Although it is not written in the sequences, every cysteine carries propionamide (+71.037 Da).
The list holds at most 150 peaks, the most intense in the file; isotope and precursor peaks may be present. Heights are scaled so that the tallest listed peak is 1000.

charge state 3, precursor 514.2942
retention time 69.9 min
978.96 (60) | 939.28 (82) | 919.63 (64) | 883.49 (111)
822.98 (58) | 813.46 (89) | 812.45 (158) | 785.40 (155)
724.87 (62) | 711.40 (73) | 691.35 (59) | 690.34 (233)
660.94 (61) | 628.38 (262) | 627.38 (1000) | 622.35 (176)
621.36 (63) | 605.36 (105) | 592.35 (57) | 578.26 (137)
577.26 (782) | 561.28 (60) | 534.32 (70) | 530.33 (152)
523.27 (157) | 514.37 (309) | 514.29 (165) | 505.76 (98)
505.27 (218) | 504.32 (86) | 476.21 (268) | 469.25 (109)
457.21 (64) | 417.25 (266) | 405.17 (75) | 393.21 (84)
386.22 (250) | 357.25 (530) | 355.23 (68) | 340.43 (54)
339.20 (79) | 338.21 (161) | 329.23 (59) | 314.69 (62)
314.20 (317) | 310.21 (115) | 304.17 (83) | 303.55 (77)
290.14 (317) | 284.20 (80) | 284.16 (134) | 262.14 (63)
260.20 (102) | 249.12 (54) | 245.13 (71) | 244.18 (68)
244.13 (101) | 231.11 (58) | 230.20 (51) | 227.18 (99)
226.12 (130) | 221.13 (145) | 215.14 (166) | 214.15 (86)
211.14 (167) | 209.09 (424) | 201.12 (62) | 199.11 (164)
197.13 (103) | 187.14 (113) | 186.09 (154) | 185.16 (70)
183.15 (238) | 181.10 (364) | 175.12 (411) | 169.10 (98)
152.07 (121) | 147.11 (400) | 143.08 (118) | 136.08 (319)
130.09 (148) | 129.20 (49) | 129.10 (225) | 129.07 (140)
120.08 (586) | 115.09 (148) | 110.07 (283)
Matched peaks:
y1 +R 175.12
y2 +E 304.17
y3 +L 417.25
y4 +L 530.33
y5 +P 627.38
y5(2+) 314.20
y7 +GQ 812.45
y8 +A 883.49
b2 +AA 143.08
b3 +T 244.13
b3-H2O 226.12
b4-H2O 339.20
b8-H2O 711.40
a2 115.09
precursor(3+) 514.29
y5 isotope 628.38
y7 isotope 813.46
Proposed peptide: AATLSTLAGQPLLER (99%)
Chemical formula: C67H117N19O22; Share of listed intensity explained: 25%; Order not fixed by the main ion series: L4-L7, G9-Q10

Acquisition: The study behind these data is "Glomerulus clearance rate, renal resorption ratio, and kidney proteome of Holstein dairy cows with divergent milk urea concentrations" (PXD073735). Material from Bos taurus was analysed. Conditions of this sample: strain: German Holstein; material: kidney cortex and medulla; medium: total mixed ration, 15% crude protein. The protease used was trypsin. Spectrometer: Q Exactive HF.